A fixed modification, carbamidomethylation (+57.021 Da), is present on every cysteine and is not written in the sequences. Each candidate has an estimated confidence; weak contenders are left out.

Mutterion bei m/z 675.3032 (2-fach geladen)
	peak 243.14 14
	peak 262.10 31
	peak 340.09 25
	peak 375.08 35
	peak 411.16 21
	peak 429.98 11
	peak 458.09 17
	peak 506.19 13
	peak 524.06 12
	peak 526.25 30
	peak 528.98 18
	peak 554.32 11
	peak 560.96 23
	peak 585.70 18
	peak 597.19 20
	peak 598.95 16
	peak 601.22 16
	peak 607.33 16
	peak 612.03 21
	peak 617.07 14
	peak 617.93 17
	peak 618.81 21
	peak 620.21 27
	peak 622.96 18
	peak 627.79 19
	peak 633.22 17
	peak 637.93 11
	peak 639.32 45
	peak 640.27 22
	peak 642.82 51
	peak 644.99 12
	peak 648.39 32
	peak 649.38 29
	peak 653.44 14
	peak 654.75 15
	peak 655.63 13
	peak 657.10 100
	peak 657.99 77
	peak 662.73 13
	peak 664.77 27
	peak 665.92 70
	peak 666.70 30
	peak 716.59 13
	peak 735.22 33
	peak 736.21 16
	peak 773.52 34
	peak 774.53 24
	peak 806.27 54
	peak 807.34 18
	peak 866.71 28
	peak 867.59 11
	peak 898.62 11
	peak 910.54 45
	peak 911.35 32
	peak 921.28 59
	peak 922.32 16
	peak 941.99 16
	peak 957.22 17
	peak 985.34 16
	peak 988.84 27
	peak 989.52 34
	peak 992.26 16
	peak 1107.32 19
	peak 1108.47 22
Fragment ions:
  243.14 b2
  262.10 y2
  340.09 b3-H2O
  375.08 y3
  411.16 b4-H2O
  506.19 y4
  554.32 y10++
  597.19 b6-H2O
  620.21 y5
  665.92 precursor-H2O++
  735.22 y6
  736.21 y6 13C
  806.27 y7
  807.34 y7 13C
  921.28 y8
  922.32 y8 13C
  957.22 b9-H2O
  992.26 y9
  1107.32 y10
Assignment: EIDADADNMLSR
Reliability: secure, 99%
Alternatives: none
Modified residues: none | Chemical formula: C53H88N16O23S | Calculated monoisotopic mass: 1348.5929 Da | Precursor error: -0.8 ppm | Share of listed intensity explained: 32% | Order not fixed by the main ion series: E1-I2, S11-R12

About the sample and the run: Organism: Pieris rapae rapae. The study characterizes the sperm proteome of the Cabbage White butterfly, comparing fertilizing eupyrene sperm with anucleate apyrene sperm. Sperm morphs were separated by panning from wild-caught adult males, pooled three males per biological replicate (six per morph), and analyzed label-free with technical replicates. Experimental condition: health: wild-caught adult male. The protein sample was treated with trypsin for digestion. Spectra were acquired by CID fragmentation; the instrument was Orbitrap Fusion Lumos. Low-resolution MS/MS; allow 0.5 m/z on fragment masses.